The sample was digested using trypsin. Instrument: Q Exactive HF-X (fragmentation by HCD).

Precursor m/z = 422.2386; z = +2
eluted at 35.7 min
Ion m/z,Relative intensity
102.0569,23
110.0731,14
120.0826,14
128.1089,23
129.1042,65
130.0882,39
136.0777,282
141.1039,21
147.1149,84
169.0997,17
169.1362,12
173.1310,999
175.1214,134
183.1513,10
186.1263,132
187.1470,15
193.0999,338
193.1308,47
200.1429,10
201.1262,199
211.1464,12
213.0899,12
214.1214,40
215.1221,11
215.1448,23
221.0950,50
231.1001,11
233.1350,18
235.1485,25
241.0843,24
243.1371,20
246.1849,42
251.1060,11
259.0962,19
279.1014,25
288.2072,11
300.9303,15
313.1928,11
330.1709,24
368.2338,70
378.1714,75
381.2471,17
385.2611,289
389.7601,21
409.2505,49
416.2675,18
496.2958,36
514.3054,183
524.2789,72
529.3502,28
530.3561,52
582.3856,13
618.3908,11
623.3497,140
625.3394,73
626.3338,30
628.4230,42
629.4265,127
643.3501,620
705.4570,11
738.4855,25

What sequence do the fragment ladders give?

Neutral precursor mass: 842.463 Da, from m/z 422.2386 at charge 2+.

y series, read from the C-terminus, beginning at water plus a proton (19.018):
y1 175.1214: +156.1036 = R
y2 288.2072: +113.0858 = L/I
y3 385.2611: +97.0539 = P
y4 514.3054: +129.0443 = E
y5 643.3501: +129.0447 = E
What is left from the last y ion to MH+: 200.12 = possibly L/I + S, or T + V (order not shown)

From the N-terminus, the b series, with one proton (1.007) as its origin:
b2 201.1262: +200.1189 = possibly L/I + S, or T + V (order not shown)
b3 330.1709: +129.0447 = E

These singly charged ions give only part of the sequence: [gap 200.1189]EEPLR. Mass does not tell L from I, so L stands for either.

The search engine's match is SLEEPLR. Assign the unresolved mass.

The gap of 200.1189 is SL, calculated 200.116.
Total: 842.450 Da calculated, 842.463 Da from the precursor.

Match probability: 99%
Annotated peaks: a2 173.1310; y5 643.3501; y3 385.2611; b2 201.1262; y4 514.3054; y1 175.1214; y5-18 625.3394; y3-17 368.2338; y4-18 496.2958; internal EE-18 241.0843; b3 330.1709; imm(E) 102.0569; internal LE 243.1371; internal EE 259.0962; internal PL 211.1464; y2 288.2072; internal EE-28 231.1001; internal PL-28 183.1513
Probable co-eluting peptide: NVVIIQR (2+), giving b2 214.1214; b3 313.1928; y3 416.2675; y4 529.3502; y5 628.4230